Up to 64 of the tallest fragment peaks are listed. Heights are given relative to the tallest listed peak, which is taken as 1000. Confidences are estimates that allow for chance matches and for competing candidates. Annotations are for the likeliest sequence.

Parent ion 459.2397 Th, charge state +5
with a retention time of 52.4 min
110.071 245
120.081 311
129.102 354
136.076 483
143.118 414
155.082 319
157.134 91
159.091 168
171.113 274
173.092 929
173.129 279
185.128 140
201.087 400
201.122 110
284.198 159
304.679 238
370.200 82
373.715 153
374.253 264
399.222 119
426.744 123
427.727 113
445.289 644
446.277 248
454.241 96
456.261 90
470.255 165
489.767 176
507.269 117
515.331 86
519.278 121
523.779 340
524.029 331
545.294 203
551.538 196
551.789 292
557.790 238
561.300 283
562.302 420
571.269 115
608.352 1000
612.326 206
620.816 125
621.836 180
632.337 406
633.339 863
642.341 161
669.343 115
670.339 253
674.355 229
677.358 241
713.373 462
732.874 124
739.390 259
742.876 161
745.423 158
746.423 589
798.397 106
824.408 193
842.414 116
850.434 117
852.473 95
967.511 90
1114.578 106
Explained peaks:
374.253 → y3
445.289 → y4
608.352 → y5
304.679 → y5 2+
739.390 → y6
370.200 → y6 2+
852.473 → y7
426.744 → y7 2+
967.511 → y8
1114.578 → y9
557.790 → y9 2+
621.836 → y10 2+
612.326 → y15 3+
674.355 → y16 3+
201.087 → b2
173.092 → a2
110.071 → imm H
120.081 → imm F
136.076 → imm Y
159.091 → imm W
Candidate sequences:
#1 AEAWARLDHKFDLMYAKRA, near certain, 99%
Mods: none
Calculated monoisotopic mass: 2291.1633 Da
Error: -0.5 ppm
Precursor neutral mass: 2291.162 Da
Stretches of unproven order: A1-E2, A5-H9, K17-A19

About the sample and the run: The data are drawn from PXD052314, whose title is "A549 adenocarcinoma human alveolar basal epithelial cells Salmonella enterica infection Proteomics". Species listed for the study: Escherichia coli and Homo sapiens. Sample conditions: strain: A549; material: cells. The peptides were not produced by a protease digestion step. These are HCD spectra acquired on Orbitrap Exploris 480.